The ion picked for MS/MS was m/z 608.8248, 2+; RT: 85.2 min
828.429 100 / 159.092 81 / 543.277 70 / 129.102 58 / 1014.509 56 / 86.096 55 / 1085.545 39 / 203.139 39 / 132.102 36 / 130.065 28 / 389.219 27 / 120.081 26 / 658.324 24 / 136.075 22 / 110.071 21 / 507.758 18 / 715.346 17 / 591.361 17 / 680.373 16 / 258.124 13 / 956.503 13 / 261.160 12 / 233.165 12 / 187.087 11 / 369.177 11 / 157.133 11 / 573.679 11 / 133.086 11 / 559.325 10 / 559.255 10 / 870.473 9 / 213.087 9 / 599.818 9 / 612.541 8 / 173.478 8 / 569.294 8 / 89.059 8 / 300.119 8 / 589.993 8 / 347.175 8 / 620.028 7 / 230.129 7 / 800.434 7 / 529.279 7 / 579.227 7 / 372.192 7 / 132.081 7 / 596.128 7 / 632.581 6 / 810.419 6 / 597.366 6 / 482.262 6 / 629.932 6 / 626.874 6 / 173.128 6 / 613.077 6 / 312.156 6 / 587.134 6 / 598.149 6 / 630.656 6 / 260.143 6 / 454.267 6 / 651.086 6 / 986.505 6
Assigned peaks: [(86.096, "imm L/I"), (132.102, "y1"), (159.092, "imm W"), (203.139, "y2"), (213.087, "internal PD"), (230.129, "internal WA-CO"), (258.124, "internal WA"), (260.143, "b2"), (300.119, "internal SPD"), (312.156, "internal PDV"), (347.175, "b3"), (369.177, "internal PDVG"), (389.219, "y3"), (482.262, "internal PDVGI"), (507.758, "b9²⁺"), (543.277, "b10²⁺"), (559.255, "b5"), (559.325, "y5"), (599.818, "p-H2O²⁺"), (658.324, "b6"), (715.346, "b7"), (800.434, "a8"), (810.419, "b8-H2O"), (828.429, "b8"), (870.473, "y8"), (1014.509, "b9"), (1085.545, "b10")]
Possible peptides: {"KMSPDVGIWAI": "high, 99%"}
PTMs: none
Molecular formula: C56H89N13O15S
Monoisotopic mass: 1215.6322 Da
Mass error: +2.4 ppm
Cleavages seen: 8 of 10
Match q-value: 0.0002
Taxon: Homo sapiens
Order taken from the database: K1-M2, P4-D5

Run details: The biological source of the sample is Homo sapiens. Sample details: run type: fraction series; strain: SK-N-MC expressing HLA-A*02:01; material: cells; health: Ewing sarcoma; treatment: interferon gamma; dose: 100 IU/mL; time: 24 h; extract: HLA class I peptides (bb7.2 immunoprecipitation); fraction: 3. A protease was not used on the sample before the peptides were measured. Instrument and fragmentation method: Orbitrap Fusion, HCD.